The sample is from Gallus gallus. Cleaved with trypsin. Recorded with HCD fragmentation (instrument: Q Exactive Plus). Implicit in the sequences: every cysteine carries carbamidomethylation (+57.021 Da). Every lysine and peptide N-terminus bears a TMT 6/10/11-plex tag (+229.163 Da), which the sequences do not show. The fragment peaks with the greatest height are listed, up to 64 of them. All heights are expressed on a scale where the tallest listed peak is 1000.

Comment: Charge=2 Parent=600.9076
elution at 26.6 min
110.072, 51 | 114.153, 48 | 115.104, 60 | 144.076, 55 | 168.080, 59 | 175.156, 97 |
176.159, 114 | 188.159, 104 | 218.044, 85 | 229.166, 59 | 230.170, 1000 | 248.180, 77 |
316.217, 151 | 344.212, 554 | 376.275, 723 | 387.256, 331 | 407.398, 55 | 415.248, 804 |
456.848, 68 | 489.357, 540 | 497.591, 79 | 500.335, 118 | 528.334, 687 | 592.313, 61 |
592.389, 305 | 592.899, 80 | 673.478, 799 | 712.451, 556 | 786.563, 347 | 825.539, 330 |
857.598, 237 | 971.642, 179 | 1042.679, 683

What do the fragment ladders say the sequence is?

The 2+ precursor at m/z 600.9076 corresponds to a neutral mass of 1199.801 Da.

Stepping through the y ions from the C-terminus, beginning from water plus a proton (19.018):
y1 376.275: +357.257 = K(+229.16)
y2 489.357: +113.082 = L/I
y4 673.478: +184.121 = possibly A + L/I (order not shown)
y5 786.563: +113.085 = L/I
y6 857.598: +71.035 = A
From the final y ion to the full peptide (MH+): 343.21 = N with the terminal +229.16

The b ladder begins at 1.007 (a proton) and is read from the N-terminus:
b1 344.212: +343.205 = N with the terminal +229.16
b2 415.248: +71.036 = A
b3 528.334: +113.086 = L/I
b5 712.451: +184.117 = possibly A + L/I (order not shown)
b6 825.539: +113.088 = L/I
Mass difference, last b ion to MH+ minus H2O: 357.26 = K(+229.16)

What the steps support is NAL<184.117>LK; they leave the rest open. L stands for leucine or isoleucine, which have the same mass.

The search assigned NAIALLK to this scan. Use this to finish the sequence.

- AL: calculated 184.121, observed 184.117
Total: 1199.801 Da calculated, 1199.801 Da from the precursor.

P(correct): 0.98
Marked peaks: 230.170 = whole tag | 316.217 = a1 | 344.212 = b1 | 376.275 = y1 | 387.256 = a2 | 415.248 = b2 | 489.357 = y2 | 500.335 = a3 | 528.334 = b3 | 592.389 = precursor-NH3 2+ | 673.478 = y4 | 712.451 = b5 | 786.563 = y5 | 825.539 = b6 | 857.598 = y6